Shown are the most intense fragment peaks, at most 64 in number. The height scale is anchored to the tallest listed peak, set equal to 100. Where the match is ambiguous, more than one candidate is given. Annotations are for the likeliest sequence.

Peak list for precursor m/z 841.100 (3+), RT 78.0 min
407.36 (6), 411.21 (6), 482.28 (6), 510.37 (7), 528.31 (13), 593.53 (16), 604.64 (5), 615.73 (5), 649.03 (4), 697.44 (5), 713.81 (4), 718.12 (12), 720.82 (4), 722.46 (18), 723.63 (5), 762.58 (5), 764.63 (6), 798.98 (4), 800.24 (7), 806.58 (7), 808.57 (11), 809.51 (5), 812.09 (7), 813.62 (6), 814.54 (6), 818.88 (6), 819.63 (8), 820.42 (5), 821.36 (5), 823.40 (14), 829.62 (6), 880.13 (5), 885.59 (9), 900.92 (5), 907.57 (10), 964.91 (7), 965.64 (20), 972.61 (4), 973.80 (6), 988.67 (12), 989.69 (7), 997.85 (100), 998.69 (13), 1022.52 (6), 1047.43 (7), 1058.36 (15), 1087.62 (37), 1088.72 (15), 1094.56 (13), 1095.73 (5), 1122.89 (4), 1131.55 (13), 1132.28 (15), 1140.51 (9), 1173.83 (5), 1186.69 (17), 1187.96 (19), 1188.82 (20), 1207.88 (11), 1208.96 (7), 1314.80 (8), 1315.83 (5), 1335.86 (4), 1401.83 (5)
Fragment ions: y3+ +FLK at 407.36, y4+ +W at 593.53, y5+ +E at 722.46, y6+ +Y at 885.59, y7+ +S at 972.61, y8+ +D at 1087.62, y9+ +V at 1186.69, y10+ +Q at 1314.80, y16++ at 997.85, y19++ +ADV at 1140.51, b5+ at 528.31, b9+ at 965.64, b10+ +E at 1094.56, b11+ +I at 1207.88, b12+ +Q at 1335.86, b13++ +V at 718.12, b18++ at 1058.36, y16-H2O++ at 988.67, b4-H2O+ at 411.21, b5-H2O+ at 510.37, y20-H2O++ or b20++ at 1187.96, y5+ isotope at 723.63, y8+ isotope at 1088.72, b11+ isotope at 1208.96, y10+ isotope at 1315.83
Sequence: EIADVPNLIEIQVDSYEWFLK, very high, 99%
Matched intensity: 58%
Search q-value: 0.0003
From protein: DNA-directed RNA polymerase subunit beta (rpoB, Q18CF1)
Protein's organism: Clostridioides difficile
Residues whose order the peaks leave open: E1-I2, A3-V5, P6-I9, F19-K21

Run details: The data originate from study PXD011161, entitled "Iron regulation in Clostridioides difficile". Source species: Clostridioides difficile 050-P50-2011. The study examines how Clostridioides difficile adapts to iron limitation and what role the ferric uptake regulator Fur plays, using transcriptomics, proteomics and metabolomics. Wild type and a fur mutant were grown in minimal medium with low (0.2 µM) or high (15 µM) iron and harvested in exponential phase. Experimental condition: material: cells (cytoplasmic proteome); genotype: wild type; treatment: high iron; dose: 15 µM iron; time: exponential growth phase; medium: Clostridium difficile minimal medium (CDMM). Digestion: trypsin. MS/MS on LTQ Orbitrap Elite, fragmentation by CID. Fragment masses are of low resolution, good to about 0.5 m/z.